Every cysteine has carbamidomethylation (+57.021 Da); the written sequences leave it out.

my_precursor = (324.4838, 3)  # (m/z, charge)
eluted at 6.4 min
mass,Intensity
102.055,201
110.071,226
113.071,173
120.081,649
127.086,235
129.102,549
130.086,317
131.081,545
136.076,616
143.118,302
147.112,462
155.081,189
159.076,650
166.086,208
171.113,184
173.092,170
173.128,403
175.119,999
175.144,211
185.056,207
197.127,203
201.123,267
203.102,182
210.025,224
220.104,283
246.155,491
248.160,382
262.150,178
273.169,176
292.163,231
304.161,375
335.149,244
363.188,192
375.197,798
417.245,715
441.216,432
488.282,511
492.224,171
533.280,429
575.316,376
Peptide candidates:
#1 AELCHGER - very likely, 90%
Mods: only the fixed ones | Mass error: +0.5 ppm | Intensity explained: 14% | Cleavages seen: 2 of 7 | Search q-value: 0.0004 | Order not fixed by the main ion series: A1-G6
Fragment assignments: 175.119: y1, 304.161: y2, 173.092: a2, 102.055: E immonium, 110.071: H immonium

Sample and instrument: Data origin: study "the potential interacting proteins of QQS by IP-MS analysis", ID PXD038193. Species of origin: Arabidopsis thaliana. The digestion used trypsin. Data were collected with HCD fragmentation on LTQ.